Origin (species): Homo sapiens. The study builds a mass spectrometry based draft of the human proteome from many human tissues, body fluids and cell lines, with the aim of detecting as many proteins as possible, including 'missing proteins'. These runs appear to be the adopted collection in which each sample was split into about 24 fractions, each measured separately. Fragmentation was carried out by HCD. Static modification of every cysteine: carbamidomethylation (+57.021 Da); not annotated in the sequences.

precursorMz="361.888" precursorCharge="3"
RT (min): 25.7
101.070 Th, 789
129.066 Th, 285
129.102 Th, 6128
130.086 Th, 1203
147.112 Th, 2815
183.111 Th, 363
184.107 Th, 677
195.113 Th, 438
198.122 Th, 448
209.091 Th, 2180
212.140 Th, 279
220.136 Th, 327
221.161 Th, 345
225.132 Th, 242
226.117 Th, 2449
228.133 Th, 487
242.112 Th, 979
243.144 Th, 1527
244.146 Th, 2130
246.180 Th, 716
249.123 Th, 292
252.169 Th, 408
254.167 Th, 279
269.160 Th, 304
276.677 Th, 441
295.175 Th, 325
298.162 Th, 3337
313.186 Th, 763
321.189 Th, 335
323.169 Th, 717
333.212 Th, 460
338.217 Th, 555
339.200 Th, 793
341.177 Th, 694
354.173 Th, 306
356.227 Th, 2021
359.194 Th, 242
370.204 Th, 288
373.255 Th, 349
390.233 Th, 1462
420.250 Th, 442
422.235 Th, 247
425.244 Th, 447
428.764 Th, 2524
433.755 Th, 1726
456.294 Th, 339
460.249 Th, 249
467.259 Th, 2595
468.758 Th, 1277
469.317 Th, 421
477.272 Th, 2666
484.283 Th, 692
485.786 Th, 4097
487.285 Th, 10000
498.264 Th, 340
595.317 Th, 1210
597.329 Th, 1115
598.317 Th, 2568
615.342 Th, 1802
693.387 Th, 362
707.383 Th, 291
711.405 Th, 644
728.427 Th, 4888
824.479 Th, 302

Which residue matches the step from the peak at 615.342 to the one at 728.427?
The peaks are 113.085 apart, matching leucine or isoleucine (L/I) with residue mass 113.084.

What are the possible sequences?
INKLQPGSVK
Reliability: 0.99
Close rivals: none close

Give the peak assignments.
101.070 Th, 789 [imm. Q]
129.066 Th, 285 [?]
129.102 Th, 6128 [y1-H2O]
130.086 Th, 1203 [y1-NH3]
147.112 Th, 2815 [y1]
183.111 Th, 363 [?]
184.107 Th, 677 [?]
195.113 Th, 438 [?]
198.122 Th, 448 [internal-QP-CO]
209.091 Th, 2180 [?]
212.140 Th, 279 [?]
220.136 Th, 327 [?]
221.161 Th, 345 [?]
225.132 Th, 242 [?]
226.117 Th, 2449 [internal-QP]
228.133 Th, 487 [b2]
242.112 Th, 979 [internal-PGS]
243.144 Th, 1527 [internal-NK]
244.146 Th, 2130 [y5++]
246.180 Th, 716 [y2]
249.123 Th, 292 [?]
252.169 Th, 408 [?]
254.167 Th, 279 [?]
269.160 Th, 304 [?]
276.677 Th, 441 [?]
295.175 Th, 325 [?]
298.162 Th, 3337 [?]
313.186 Th, 763 [?]
321.189 Th, 335 [?]
323.169 Th, 717 [?]
333.212 Th, 460 [y3]
338.217 Th, 555 [b3-H2O]
339.200 Th, 793 [b3-NH3]
341.177 Th, 694 [?]
354.173 Th, 306 [?]
356.227 Th, 2021 [b3]
359.194 Th, 242 [?]
370.204 Th, 288 [?]
373.255 Th, 349 [?]
390.233 Th, 1462 [y4]
420.250 Th, 442 [y8-NH3++]
422.235 Th, 247 [?]
425.244 Th, 447 [?]
428.764 Th, 2524 [y8++]
433.755 Th, 1726 [?]
456.294 Th, 339 [?]
460.249 Th, 249 [?]
467.259 Th, 2595 [?]
468.758 Th, 1277 [?]
469.317 Th, 421 [?]
477.272 Th, 2666 [y9-NH3++]
484.283 Th, 692 [internal-NKLQ]
485.786 Th, 4097 [y9++]
487.285 Th, 10000 [y5]
498.264 Th, 340 [?]
595.317 Th, 1210 [?]
597.329 Th, 1115 [y6-H2O]
598.317 Th, 2568 [y6-NH3]
615.342 Th, 1802 [y6]
693.387 Th, 362 [?]
707.383 Th, 291 [?]
711.405 Th, 644 [y7-NH3]
728.427 Th, 4888 [y7]
824.479 Th, 302 [?]

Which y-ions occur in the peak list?
y1, y2, y3, y4, y5, y6, y7, y8 and y9.

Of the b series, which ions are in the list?
b2 and b3.